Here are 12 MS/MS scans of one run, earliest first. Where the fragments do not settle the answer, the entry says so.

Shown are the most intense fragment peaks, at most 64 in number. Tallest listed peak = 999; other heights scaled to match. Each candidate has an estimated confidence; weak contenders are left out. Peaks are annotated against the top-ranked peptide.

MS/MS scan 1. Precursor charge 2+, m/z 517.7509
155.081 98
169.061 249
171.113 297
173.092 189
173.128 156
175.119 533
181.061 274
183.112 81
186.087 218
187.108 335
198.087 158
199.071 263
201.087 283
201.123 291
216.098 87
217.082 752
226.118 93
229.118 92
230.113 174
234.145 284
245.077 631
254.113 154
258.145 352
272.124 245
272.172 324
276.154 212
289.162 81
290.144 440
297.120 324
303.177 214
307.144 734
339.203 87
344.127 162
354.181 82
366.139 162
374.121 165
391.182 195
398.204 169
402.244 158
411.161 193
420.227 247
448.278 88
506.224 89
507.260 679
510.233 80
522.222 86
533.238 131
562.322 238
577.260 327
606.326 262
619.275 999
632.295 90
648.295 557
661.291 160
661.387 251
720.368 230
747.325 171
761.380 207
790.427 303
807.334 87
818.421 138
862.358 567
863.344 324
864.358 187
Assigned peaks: 175.119 y1 +R; 290.144 y2 +D; 506.224 y4 +TD; 577.260 y5 +A; 648.295 y6 +A; 761.380 y7 +L; 201.087 b2 +EA; 272.124 b3 +A; 254.113 b3-H2O; 173.092 a2
Candidate: EAALAATDDR as its M+2 isotope
Reliability: 90%
Calculated monoisotopic mass: 1031.4884 Da

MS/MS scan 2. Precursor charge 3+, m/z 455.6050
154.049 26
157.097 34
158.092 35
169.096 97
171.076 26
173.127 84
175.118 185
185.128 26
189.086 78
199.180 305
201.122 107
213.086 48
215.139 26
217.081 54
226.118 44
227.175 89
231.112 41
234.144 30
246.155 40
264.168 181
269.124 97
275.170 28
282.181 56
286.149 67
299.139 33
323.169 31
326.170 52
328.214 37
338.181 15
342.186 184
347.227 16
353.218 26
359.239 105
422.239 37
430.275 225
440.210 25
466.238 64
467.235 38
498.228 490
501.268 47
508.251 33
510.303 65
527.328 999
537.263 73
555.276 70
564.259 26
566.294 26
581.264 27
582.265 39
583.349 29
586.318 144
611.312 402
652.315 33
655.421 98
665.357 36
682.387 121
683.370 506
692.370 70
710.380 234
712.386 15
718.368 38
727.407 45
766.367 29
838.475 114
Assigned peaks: 175.118 y1 +R; 246.155 y2 +A; 359.239 y3 +L; 838.475 y6 +RWH; 227.175 b2 +LL; 158.092 y1-NH3; 199.180 a2
Candidate: LLDAIRWHLAR as its M+1 isotope
Reliability: 50%

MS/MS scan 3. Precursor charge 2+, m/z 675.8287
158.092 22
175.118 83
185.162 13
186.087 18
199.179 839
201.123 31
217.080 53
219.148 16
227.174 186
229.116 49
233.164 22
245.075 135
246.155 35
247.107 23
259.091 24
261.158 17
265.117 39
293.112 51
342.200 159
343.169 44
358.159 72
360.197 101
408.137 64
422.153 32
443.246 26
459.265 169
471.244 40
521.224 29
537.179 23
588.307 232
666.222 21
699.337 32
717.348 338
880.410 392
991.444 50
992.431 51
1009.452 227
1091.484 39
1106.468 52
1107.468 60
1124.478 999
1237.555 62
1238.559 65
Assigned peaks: no assignments
Candidate: unknown

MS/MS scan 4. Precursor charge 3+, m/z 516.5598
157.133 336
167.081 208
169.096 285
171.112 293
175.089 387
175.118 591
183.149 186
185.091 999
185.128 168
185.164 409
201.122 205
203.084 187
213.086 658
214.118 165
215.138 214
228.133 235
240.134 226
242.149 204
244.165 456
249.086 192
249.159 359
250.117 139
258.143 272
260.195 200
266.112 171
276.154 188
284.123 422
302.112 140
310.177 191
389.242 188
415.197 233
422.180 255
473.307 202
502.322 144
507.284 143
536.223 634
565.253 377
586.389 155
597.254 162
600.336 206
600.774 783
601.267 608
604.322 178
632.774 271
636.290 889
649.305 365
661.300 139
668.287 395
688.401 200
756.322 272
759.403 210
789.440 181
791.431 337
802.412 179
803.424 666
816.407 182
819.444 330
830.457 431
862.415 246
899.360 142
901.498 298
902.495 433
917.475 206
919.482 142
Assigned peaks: 175.118 y1 +R; 422.180 y3 +SC[+57.0215]; 536.223 y4 +N; 649.305 y5 +I; 597.254 y9++; 632.774 y10++ +A; 668.287 y11++ +A; 213.086 b2 +DP; 284.123 b3 +A; 601.267 b6 +AVM[+15.9949]; 899.360 b8 +FE[+21.9819]; 565.253 y9-CH4SO++; 600.774 y10-CH4SO++; 636.290 y11-CH4SO++; 266.112 b3-H2O; 185.091 a2; 240.134 int(PAA); 242.149 int(AAV)
Candidate: DPAAVM[+15.9949]FEINSC[+57.0215]R + a sodium ion in place of a proton (+21.982 Da) (site open)
Reliability: 90%

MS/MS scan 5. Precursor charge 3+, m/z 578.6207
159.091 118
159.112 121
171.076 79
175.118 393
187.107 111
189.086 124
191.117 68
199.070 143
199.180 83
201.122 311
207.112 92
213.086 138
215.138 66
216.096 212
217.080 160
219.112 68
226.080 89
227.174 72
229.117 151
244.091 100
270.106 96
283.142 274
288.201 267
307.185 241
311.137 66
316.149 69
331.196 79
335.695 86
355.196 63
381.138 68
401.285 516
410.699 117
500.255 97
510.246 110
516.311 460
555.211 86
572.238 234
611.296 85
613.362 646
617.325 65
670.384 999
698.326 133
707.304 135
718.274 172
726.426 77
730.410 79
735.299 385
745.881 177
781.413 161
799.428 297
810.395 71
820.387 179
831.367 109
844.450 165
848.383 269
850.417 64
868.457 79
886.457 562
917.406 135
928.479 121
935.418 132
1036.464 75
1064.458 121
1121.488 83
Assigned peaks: 175.118 y1 +R; 288.201 y2 +L; 401.285 y3 +I; 516.311 y4 +D; 613.362 y5 +P; 307.185 y5++; 670.384 y6 +G; 335.695 y6++; 799.428 y7 +Q[+0.9840]; 886.457 y8 +S; 745.881 y13++; 810.395 y14++ +E; 244.091 b2 +NE; 572.238 b5 +GRD; 735.299 b6 +Y; 848.383 b7 +L; 935.418 b8 +S; 1064.458 b9 +Q[+0.9840]; 1121.488 b10 +G; 781.413 y7-H2O; 868.457 y8-H2O; 226.080 b2-H2O; 555.211 b5-NH3; 718.274 b6-NH3; 831.367 b7-NH3; 917.406 b8-H2O; 216.096 a2; 707.304 a6; 820.387 a7; 1036.464 a9; 189.086 int(SQ[+0.9840]-CO); 199.070 int(SQ[+0.9840]-H2O); 199.180 int(IL-CO); 201.122 int(LS); 213.086 int(PD); 217.080 int(SQ[+0.9840]); 227.174 int(IL); 229.117 int(DI); 270.106 int(GPD)
Candidate: NEGRDYLSQ[+0.9840]GPDILR
Reliability: 99%
Calculated monoisotopic mass: 1732.8380 Da

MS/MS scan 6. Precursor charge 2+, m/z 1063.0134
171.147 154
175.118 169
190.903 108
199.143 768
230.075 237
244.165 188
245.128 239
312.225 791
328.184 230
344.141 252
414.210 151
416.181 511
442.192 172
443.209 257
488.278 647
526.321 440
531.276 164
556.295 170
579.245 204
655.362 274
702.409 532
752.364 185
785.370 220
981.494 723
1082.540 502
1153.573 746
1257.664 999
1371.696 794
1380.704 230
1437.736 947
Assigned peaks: 175.118 y1 +R; 785.370 y7; 981.494 y9 +PV; 1082.540 y10 +T; 1153.573 y11 +A; 1380.704 y13 +NL; 1437.736 y14 +G; 230.075 b2 +ND
Candidate: NDDPFVGNLATPVSTSSFTR
Reliability: 90%
Calculated monoisotopic mass: 2124.0124 Da

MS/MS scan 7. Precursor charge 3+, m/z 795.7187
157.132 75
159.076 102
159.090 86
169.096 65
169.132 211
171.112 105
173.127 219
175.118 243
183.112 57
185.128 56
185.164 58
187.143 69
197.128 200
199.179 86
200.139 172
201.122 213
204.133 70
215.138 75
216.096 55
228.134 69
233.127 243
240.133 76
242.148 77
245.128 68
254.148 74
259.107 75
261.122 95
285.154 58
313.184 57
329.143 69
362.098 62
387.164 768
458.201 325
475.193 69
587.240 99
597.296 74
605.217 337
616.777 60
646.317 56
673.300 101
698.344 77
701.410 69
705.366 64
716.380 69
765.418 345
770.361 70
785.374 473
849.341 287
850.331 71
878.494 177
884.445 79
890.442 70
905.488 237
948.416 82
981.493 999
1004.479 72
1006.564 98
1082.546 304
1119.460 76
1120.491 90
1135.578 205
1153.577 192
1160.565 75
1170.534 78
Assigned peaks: 175.118 y1 +R; 597.296 y5; 698.344 y6 +T; 785.374 y7 +S; 884.445 y8 +V; 981.493 y9 +P; 1082.546 y10 +T; 1153.577 y11 +A; 261.122 b2 +PY; 605.217 b5 +NDD; 849.341 b7 +PF; 948.416 b8 +V; 1119.460 b10 +GN; 1135.578 y11-H2O; 233.127 a2; 285.154 int(GNL)
Candidate: PYNDDPFVGNLATPVSTSSFTR
Reliability: 99%
Calculated monoisotopic mass: 2384.1285 Da

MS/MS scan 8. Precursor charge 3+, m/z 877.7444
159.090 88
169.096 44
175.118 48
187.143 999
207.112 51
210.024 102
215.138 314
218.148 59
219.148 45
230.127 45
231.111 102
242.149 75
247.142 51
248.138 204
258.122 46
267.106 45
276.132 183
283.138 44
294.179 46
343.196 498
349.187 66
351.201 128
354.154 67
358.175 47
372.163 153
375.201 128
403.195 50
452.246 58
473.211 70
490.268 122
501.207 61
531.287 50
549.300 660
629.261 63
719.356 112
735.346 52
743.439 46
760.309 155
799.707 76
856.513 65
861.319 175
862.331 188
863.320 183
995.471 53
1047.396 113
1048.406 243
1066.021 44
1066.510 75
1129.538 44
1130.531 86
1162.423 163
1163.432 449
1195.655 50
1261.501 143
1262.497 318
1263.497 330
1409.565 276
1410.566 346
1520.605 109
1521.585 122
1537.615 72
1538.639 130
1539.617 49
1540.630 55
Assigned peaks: 218.148 y2 +AK; 349.187 y3 +M; 735.346 y7; 1130.531 y21++; 799.707 y22+++ +H; 372.163 b3 +AYH; 501.207 b4 +E; 629.261 b5 +Q; 354.154 b3-H2O; 207.112 a2; 473.211 a4
Candidate: AYHEQLSVAEITNAAFEPASMMAK and a sodium ion in place of a proton (+21.982 Da), position not fixed by the fragments
Reliability: 40%

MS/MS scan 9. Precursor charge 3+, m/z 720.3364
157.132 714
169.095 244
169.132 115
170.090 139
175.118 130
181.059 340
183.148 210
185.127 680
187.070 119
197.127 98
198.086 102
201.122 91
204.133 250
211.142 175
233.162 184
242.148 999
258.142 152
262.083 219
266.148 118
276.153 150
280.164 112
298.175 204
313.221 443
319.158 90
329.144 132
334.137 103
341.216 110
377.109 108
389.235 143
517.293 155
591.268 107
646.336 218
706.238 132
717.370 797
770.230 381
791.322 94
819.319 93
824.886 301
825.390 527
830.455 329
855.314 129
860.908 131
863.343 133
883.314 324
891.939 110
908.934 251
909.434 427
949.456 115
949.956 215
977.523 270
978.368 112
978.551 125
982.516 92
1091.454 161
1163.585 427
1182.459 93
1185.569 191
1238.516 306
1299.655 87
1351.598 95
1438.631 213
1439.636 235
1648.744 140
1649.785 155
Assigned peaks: 276.153 y2 +EK; 389.235 y3 +L; 517.293 y4 +Q; 646.336 y5 +E; 717.370 y6 +A; 830.455 y7 +I; 977.523 y8 +F; 1163.585 y10 +GE; 891.939 y16++; 949.456 y17++ +D; 262.083 b2 +NM[+15.9949]; 377.109 b3 +D; 770.230 b7; 883.314 b8 +L; 1182.459 b11 +IGE; 258.142 y2-H2O; 198.086 b2-CH4SO; 706.238 b7-CH4SO; 819.319 b8-CH4SO; 855.314 a8; 329.144 int(AEQ); 334.137 int(GEF); 341.216 int(NLI); 949.956 y17++ M+1
Candidate: NM[+15.9949]DADANLIGEFIAEQLEK with a sodium ion in place of a proton (+21.982 Da); the site is not settled
Reliability: 90%

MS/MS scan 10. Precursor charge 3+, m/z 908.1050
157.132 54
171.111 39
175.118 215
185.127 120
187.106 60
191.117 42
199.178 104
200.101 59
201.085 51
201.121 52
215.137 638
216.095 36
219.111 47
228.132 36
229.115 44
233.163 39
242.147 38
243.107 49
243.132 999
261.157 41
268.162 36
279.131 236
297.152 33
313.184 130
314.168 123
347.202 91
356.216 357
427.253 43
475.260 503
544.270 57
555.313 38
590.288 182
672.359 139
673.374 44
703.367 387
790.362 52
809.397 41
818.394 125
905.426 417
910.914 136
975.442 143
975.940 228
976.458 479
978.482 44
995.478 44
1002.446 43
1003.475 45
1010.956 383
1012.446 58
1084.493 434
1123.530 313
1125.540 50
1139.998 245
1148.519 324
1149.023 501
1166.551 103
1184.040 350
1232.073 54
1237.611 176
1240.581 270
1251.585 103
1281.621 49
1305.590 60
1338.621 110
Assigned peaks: 175.118 y1 +R; 347.202 y3 +AT; 475.260 y4 +Q; 590.288 y5 +D; 703.367 y6 +L; 818.394 y7 +D; 905.426 y8 +S; 976.458 y9 +A; 1123.530 y10 +F; 1251.585 y11 +Q; 1338.621 y12 +S; 910.914 y16++; 975.442 y17++ +E; 1010.956 y18++ +A; 1084.493 y19++ +F; 1148.519 y20++ +Q; 1184.040 y21++ +A; 1240.581 y22++ +L; 243.132 b2 +LE; 356.216 b3 +L; 427.253 b4 +A; 555.313 b5 +Q; 1166.551 b10; 1237.611 b11 +A; 1002.446 y18-NH3++; 1139.998 y20-NH3++; 1232.073 y22-NH3++; 215.137 a2; 157.132 int(LA-CO); 185.127 int(LA); 191.117 int(FA-CO); 200.101 int(AQ); 201.085 int(AE); 201.121 int(DL-CO); 216.095 int(SQ); 219.111 int(FA); 229.115 int(DL); 313.184 int(LAQ); 314.168 int(ELA); 975.940 y17++ M+1; 1149.023 y20++ M+1
Candidate: LELAQFAELEAFSQFASDLDQATR and a sodium ion in place of a proton (+21.982 Da), position not fixed by the fragments
Reliability: 90%

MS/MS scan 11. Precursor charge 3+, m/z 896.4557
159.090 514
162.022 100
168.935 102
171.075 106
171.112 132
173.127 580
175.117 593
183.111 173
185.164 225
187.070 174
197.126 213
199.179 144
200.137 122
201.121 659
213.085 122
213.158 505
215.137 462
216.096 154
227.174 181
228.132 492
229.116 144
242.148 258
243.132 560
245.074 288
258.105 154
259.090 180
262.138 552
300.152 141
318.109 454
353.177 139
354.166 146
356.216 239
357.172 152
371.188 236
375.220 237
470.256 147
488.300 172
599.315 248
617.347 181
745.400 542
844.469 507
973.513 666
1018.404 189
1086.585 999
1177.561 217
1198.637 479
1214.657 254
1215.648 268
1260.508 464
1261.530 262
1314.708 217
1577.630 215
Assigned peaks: 262.138 y2 +DK; 375.220 y3 +L; 488.300 y4 +L; 617.347 y5 +E; 745.400 y6 +Q; 844.469 y7 +V; 973.513 y8 +E; 1086.585 y9 +L; 1214.657 y10 +Q; 187.070 b2 +AD; 318.109 b3 +M; 1018.404 b9; 1260.508 b11 +LE; 599.315 y10-NH3++; 353.177 int(QLE-H2O); 356.216 int(ELL); 357.172 int(EVQ); 371.188 int(QLE); 470.256 int(ELVQ)
Candidate: ADMVDDEELLELVQLEVQELLDK as its M+1 isotope
Reliability: 95%
Calculated monoisotopic mass: 2685.3306 Da

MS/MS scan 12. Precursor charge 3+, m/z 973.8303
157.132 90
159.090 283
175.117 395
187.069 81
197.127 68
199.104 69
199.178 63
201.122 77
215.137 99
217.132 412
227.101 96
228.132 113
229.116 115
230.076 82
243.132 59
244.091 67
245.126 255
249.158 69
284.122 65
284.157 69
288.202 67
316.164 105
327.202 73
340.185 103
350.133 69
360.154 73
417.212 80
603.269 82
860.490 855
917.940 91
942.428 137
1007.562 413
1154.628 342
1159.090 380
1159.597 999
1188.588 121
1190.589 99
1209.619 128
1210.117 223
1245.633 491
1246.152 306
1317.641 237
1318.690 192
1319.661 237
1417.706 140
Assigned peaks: 175.117 y1 +R; 288.202 y2 +L; 860.490 y7; 1007.562 y8 +F; 1154.628 y9 +F; 1159.090 y18++; 1209.619 y19++ +T; 1318.690 y21++ +FA; 187.069 b2 +AD; 284.122 b3 +P; 603.269 b6 +FAT; 1190.589 b11; 316.164 int(PFA); 340.185 int(LPE); 360.154 int(DPF); 417.212 int(PFAT); 159.090 W immonium; 1159.597 y18++ M+1; 1210.117 y19++ M+1
Candidate: ADPFATPLEILPEWYFFPTFNLLR plus a sodium ion in place of a proton (+21.982 Da), site not determined
Reliability: 40%

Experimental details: Proteins were cut into peptides with trypsin. Acquired on Q Exactive.